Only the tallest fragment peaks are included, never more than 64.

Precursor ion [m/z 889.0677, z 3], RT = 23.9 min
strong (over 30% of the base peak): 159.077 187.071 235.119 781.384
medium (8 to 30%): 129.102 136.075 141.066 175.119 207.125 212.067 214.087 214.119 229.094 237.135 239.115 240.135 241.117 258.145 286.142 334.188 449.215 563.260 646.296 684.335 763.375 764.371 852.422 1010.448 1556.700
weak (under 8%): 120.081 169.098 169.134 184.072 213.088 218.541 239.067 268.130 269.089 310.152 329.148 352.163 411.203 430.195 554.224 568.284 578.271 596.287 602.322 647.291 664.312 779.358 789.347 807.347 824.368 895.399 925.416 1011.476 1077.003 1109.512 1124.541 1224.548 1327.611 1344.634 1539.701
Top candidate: DAVNNGQTATHPDGYNGTAPHVDNTV (confidence 90%)
Molecular formula: C110H165N35O43
Precursor error: +0.5 ppm
Bond coverage: 8 of 25
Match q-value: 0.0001
Protein: Putative opsin-like protein (AA0117_g1863, A0A177E1U0)
Neutral mass: 2664.181 Da
Fragment ions: 684.34 is y6, 781.38 is y7, 852.42 is y8, 1124.54 is y11, 1344.63 is y13, 1556.70 is y15, 187.07 is b2, 286.14 is b3, 1109.51 is b11, 430.20 is y4-H2O, 763.38 is y7-H2O, 764.37 is y7-NH3, 1327.61 is y13-NH3, 664.31 is y13-NH3²⁺, 1539.70 is y15-NH3, 268.13 is b3-H2O, 554.22 is b6-NH3, 159.08 is a2, 258.15 is a3, 169.10 is internal-AP, 207.13 is internal-HP-CO, 213.09 is internal-PD, 214.12 is internal-VN, 229.09 is internal-NN, 235.12 is internal-HP, 237.14 is internal-HV, 239.12 is internal-TH, 310.15 is internal-ATH, 329.15 is internal-VDN, 334.19 is internal-PHV, 352.16 is internal-HVD, 411.20 is internal-TATH, 449.22 is internal-PHVD, 563.26 is internal-PHVDN, 136.08 is imm(Y)

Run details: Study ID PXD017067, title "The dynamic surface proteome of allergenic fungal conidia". The study profiles surface-exposed and secreted proteins of allergenic fungal conidia by trypsin shaving, comparing the Aspergillus fumigatus surface proteome across growth temperatures and germination stages, and extends the comparison to Alternaria alternata, Penicillium rubens and Cladosporium herbarum. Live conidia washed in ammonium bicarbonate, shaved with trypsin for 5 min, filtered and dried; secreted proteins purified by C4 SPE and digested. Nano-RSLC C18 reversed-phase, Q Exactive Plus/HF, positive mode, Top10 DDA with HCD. The sample: organism: Alternaria alternata; material: resting conidia. Proteins were proteolysed with trypsin.